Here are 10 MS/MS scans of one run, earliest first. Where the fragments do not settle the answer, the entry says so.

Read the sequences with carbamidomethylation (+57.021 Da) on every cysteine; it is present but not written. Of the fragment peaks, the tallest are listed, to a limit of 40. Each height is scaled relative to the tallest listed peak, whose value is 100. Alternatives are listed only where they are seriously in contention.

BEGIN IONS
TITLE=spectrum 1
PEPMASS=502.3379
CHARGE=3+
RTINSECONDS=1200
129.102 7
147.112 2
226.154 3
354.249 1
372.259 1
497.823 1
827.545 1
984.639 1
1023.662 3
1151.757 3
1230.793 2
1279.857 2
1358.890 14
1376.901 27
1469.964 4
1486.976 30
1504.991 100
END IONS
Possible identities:
  KPKKPVGAAKKPKK | almost certain, 99%
Elemental formula: C70H129N21O15
Share of listed intensity explained: 82%
Backbone bonds with an ion: 8 of 13
Peak identities:
precursor: 1504.99
y_13: 1376.90
b_13: 1358.89
y_1-H2O: 129.10
y_11: 1151.76
y_10: 1023.66
b_2: 226.15
b_12: 1230.79
y_12: 1279.86
y_1: 147.11
y_8: 827.55
y_3: 372.26
b_3: 354.25

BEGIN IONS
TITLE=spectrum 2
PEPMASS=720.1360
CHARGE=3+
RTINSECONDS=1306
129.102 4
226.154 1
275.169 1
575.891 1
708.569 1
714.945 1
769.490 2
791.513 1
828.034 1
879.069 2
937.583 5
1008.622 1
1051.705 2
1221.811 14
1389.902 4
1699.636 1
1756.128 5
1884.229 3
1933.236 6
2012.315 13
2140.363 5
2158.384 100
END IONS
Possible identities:
  PKGKKAKGKKVAPAPAVVKKQ | highly likely, 90%
Elemental formula: C99H180N30O23
Share of listed intensity explained: 91%
Backbone bonds with an ion: 8 of 20
Peak identities:
precursor: 2158.38
b_12: 1221.81
b_20: 2012.32
y_19: 1933.24
b_18: 1756.13
y_9: 937.58
b_14: 1389.90
b_19: 1884.23
y_7: 769.49
b_10: 1051.71
y_2: 275.17
b_11++: 575.89
b_2: 226.15
y_10: 1008.62

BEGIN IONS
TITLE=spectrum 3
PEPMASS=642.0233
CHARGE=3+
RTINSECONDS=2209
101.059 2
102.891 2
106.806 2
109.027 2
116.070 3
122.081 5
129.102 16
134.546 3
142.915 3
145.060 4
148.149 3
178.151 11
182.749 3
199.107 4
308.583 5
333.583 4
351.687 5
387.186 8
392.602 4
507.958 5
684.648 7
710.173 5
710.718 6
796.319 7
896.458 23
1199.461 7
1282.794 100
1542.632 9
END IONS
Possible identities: unassigned

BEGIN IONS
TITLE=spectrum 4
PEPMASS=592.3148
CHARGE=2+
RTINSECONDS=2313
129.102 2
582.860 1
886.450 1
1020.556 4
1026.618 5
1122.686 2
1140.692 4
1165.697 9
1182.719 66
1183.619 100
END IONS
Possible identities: no confident match

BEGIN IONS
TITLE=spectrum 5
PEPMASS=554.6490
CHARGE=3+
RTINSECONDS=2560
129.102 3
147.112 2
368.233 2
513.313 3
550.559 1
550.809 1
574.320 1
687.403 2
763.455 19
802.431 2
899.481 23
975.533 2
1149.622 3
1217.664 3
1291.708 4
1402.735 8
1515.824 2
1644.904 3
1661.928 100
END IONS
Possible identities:
  KLRDLHPDLEGQLK | almost certain, 99%
Elemental formula: C73H124N22O22
Share of listed intensity explained: 94%
Backbone bonds with an ion: 8 of 13
Peak identities:
precursor: 1661.93
y_8: 899.48
b_6: 763.46
b_12: 1402.74
b_10: 1217.66
y_1-H2O: 129.10
y_10: 1149.62
b_4: 513.31
y_7: 802.43
b_8: 975.53
y_6: 687.40
y_1: 147.11
b_13: 1515.82
y_5: 574.32

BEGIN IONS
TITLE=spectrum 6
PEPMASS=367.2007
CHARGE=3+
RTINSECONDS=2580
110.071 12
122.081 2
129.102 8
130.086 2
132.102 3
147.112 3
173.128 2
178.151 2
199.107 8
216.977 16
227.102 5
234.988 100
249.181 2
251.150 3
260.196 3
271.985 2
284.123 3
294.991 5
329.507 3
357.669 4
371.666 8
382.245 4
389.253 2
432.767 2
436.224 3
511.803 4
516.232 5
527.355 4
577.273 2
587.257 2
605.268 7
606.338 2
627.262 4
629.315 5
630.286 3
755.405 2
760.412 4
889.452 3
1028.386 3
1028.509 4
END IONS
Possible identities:
  LPEGPSHHLL | highly likely, 90%
Elemental formula: C50H78N14O14
Share of listed intensity explained: 13%
Backbone bonds with an ion: 6 of 9
Peak identities:
Imm-H: 110.07
y_3: 382.25
y_7: 760.41
y_9+++: 329.51
y_1: 132.10
y_8-H2O++: 436.22
y_8: 889.45
y_5: 606.34

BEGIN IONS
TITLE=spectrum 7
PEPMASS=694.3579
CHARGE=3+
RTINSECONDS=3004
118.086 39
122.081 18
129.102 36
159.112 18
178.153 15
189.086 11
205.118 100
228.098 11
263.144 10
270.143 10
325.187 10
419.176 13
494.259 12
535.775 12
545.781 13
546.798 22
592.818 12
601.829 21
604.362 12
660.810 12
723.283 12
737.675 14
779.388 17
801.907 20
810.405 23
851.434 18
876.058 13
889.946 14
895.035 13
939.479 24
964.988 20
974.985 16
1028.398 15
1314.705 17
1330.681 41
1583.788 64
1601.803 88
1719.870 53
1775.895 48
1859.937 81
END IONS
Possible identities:
  KKENVATTDTLESTTVGTSV | highly likely, 90%
Elemental formula: C86H149N23O36
Share of listed intensity explained: 43%
Backbone bonds with an ion: 7 of 19
Peak identities:
y_2: 205.12
b_15-H2O: 1601.80
b_17: 1775.90
b_12: 1330.68
y_1: 118.09
b_2++: 129.10
b_15++: 810.41
b_16-NH3++: 851.43
int TTDT: 419.18
b_9++: 494.26
b_10-H2O++: 535.78
int ST: 189.09

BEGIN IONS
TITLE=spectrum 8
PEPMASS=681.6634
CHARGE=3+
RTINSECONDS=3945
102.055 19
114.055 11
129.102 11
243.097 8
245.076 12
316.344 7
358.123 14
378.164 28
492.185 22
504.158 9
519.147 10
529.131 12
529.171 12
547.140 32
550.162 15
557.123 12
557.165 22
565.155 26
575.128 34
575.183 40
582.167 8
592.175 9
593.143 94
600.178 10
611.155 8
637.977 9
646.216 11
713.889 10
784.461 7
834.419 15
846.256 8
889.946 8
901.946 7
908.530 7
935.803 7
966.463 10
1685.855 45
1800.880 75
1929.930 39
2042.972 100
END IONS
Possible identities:
  [Acetyl]-AEDMETKIKNYKTAPFD | about even, 60%
  something unlisted | about even, 40%
Peak identities:
precursor: 2042.97
y_15: 1800.88
y_14: 1685.86
y_16: 1929.93
y_3: 378.16
Imm-E: 102.06
y_14-H2O++: 834.42
b_3: 358.12
b_1: 114.06
b_2: 243.10

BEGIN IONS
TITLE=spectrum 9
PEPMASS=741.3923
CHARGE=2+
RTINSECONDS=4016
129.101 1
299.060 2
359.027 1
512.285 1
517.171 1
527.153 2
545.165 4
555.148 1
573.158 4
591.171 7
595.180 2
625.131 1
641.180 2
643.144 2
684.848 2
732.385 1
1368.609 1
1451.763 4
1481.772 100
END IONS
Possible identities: no confident match

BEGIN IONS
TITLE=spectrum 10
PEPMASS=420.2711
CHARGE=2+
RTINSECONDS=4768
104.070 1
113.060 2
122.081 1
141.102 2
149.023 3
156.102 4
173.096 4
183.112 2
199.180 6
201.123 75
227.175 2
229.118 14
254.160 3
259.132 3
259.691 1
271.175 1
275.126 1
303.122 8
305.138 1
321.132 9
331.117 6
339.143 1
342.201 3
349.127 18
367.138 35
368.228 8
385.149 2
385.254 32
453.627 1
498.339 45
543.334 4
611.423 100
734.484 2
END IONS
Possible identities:
  DIIIPLR | about even, 45%
  DLIIRPL | less likely, 15%
  LDLLPRL | less likely, 5%
  something unlisted | less likely, 35%
Peak identities for the first candidate:
y_5: 611.42
a_2: 201.12
y_4: 498.34
y_3: 385.25
b_2: 229.12
y_3-NH3: 368.23
int II-CO: 199.18
b_3: 342.20
int II: 227.18
y_2-NH3: 271.18

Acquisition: Species: Homo sapiens. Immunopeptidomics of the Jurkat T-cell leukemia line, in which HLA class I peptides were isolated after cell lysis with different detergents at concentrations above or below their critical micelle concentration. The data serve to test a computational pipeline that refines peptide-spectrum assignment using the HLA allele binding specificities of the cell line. These peptides were analyzed without prior protease digestion. The measurements were made on Orbitrap Fusion Lumos.